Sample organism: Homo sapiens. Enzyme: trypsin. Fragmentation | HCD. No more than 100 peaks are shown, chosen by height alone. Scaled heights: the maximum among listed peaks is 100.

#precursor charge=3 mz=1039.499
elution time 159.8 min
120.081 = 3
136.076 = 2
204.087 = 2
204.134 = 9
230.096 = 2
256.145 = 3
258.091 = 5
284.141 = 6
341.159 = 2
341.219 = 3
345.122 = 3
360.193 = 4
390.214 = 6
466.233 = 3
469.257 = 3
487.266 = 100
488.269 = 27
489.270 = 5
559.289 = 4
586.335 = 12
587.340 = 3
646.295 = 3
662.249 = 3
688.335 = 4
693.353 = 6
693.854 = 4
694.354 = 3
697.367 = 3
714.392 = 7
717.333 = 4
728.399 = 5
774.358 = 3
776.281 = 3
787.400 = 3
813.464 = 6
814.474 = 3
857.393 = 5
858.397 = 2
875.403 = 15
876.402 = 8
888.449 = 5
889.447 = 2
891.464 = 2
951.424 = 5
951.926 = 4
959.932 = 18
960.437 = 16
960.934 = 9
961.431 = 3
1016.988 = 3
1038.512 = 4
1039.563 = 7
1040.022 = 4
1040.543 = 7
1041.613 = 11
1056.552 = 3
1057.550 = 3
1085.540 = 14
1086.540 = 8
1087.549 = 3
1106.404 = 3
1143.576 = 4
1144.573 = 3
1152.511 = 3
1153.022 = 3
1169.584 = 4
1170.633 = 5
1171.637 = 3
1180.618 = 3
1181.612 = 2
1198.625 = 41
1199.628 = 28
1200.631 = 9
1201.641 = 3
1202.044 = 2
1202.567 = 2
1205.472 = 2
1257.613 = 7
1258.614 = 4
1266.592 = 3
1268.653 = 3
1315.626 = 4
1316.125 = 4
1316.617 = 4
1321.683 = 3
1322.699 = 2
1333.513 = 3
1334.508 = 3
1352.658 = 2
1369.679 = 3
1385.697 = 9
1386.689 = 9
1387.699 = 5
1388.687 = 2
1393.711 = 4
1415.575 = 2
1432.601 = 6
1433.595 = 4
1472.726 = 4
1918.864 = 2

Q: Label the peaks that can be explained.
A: 204.134 = y2 +GK, 390.214 = y3 +W, 487.266 = y4 +P, 586.335 = y5 +V, 714.392 = y6 +Q, 813.464 = y7 +V, 1056.552 = y9 +NE, 1143.576 = y10 +S, 1257.613 = y11 +N, 1918.864 = y17, 959.932 = y17^2, 646.295 = b5, 717.333 = b6 +A, 774.358 = b7 +G, 875.403 = b8 +T, 1085.540 = b10 +PL, 1198.625 = b11 +L, 1152.511 = b21^2, 1202.044 = b22^2 +V, 1315.626 = b24^2 +QV, 469.257 = y4-H2O, 697.367 = y6-NH3, 951.424 = y17-NH3^2, 857.393 = b8-H2O, 1180.618 = b11-H2O, 1057.550 = a10, 1170.633 = a11, 230.096 = internal PC[+57.0215]-CO, 256.145 = internal PW-CO, 258.091 = internal PC[+57.0215], 284.141 = internal PW, 341.159 = internal PWG, 345.122 = internal PC[+57.0215]S, 662.249 = internal PC[+57.0215]SSTE, 120.081 = imm(F), 488.269 = y4 M+1, 489.270 = y4 M+2, 587.340 = y5 M+1, 814.474 = y7 M+1, 858.397 = b8-H2O M+1, 876.402 = b8 M+1, 951.926 = y17-NH3^2 M+1, 960.437 = y17^2 M+1, 960.934 = y17^2 M+2, 961.431 = y17^2 M+3, 1086.540 = b10 M+1, 1087.549 = b10 M+2, 1144.573 = y10 M+1, 1153.022 = b21^2 M+1, 1171.637 = a11 M+1, 1181.612 = b11-H2O M+1, 1199.628 = b11 M+1, 1200.631 = b11 M+2, 1201.641 = b11 M+3, 1258.614 = y11 M+1, 1316.125 = b24^2 M+1, 1316.617 = b24^2 M+2

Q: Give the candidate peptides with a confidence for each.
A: FFDVHAGTPLLPC[+57.0215]SSTENSNEVQVPWGK
Chance of being right: 99%

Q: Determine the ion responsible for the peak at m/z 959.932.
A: The ion at m/z 959.932 is y17^2, corresponding to the last 17 residues (PCSSTENSNEVQVPWGK), charge 2+.

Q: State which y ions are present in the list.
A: y2, y3, y4, y5, y6, y7, y9, y10, y11 and y17.

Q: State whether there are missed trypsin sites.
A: Zero.

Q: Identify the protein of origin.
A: Dual 3',5'-cyclic-AMP and -GMP phosphodiesterase 11A (PDE11A, Q9HCR9), residues 257 to 284.